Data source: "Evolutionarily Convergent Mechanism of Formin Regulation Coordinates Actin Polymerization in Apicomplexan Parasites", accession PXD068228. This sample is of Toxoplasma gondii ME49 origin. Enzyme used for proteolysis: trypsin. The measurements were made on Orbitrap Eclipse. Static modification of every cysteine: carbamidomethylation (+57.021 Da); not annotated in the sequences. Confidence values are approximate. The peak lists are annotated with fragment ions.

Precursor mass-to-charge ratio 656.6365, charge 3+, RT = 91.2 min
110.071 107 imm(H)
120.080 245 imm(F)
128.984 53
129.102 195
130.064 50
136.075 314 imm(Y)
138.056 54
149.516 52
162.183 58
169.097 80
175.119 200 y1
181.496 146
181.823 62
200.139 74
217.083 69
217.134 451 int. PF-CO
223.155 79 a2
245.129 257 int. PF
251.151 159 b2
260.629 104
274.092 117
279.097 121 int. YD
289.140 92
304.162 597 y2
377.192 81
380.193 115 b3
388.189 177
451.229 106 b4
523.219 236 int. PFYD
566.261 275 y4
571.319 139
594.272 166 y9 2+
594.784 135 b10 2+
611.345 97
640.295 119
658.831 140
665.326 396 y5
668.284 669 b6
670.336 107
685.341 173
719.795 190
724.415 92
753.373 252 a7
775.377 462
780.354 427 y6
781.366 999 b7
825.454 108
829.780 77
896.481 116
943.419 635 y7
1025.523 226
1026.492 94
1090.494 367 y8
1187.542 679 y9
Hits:
1. HLEACGLPFYDVFDER, 99%
Modifications: only the fixed ones | Chemical formula: C89H126N22O27S | Monoisotopic mass: 1966.8883 Da | Intensity explained: 69% | Backbone bonds with an ion: 12 of 15 | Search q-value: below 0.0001 | Source protein: Tetratricopeptide repeat-containing protein (TGME49_287480, S8GH21) | Protein positions: 87-102 | Organism: Toxoplasma gondii | Precursor neutral mass: 1966.888 Da